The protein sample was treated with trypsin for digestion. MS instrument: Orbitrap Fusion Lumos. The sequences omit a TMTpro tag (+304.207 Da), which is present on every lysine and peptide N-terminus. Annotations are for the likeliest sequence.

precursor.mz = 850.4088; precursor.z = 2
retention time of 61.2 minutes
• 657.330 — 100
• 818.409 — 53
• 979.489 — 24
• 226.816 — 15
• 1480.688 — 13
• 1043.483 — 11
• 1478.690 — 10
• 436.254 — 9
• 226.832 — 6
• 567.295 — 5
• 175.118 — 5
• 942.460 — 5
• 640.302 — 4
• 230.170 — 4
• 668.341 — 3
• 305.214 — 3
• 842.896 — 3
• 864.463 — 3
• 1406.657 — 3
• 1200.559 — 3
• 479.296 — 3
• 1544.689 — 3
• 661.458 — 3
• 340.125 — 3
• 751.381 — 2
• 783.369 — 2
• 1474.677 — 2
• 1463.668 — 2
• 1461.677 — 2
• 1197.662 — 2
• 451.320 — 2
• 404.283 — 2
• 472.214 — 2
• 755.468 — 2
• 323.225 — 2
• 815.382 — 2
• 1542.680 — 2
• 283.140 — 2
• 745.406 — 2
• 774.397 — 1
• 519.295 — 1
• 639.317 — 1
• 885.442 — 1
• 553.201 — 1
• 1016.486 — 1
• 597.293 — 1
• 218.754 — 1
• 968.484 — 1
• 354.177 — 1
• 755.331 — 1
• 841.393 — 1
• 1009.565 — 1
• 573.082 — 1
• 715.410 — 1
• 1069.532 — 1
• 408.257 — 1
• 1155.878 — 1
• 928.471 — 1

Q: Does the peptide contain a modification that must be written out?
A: Yes, report oxidation on M4.

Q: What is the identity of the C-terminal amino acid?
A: Arginine, written R.

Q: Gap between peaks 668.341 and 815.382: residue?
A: Here the gap is 147.041, a match for methionine (M) with oxidation with its residue mass of 147.035.

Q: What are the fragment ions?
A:
mz,ion
175.118,y1
657.330,y6
885.442,y8
436.254,b1
567.295,b2
668.341,b3
815.382,b4
1043.483,b6
472.214,y4-NH3
639.317,y6-H2O
640.302,y6-NH3
755.331,y7-NH3
968.484,y9-CH4SO
1200.559,y11-CH4SO
751.381,b4-CH4SO
864.463,b5-CH4SO
979.489,b6-CH4SO
408.257,a1
818.409,precursor-CH4SO++
283.140,internal PAN
354.177,internal PANA
305.214,cleaved tag

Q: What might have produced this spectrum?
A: MMTM[Oxidation]LDPANAER
Certainty: 98%

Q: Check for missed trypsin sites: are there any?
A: Zero.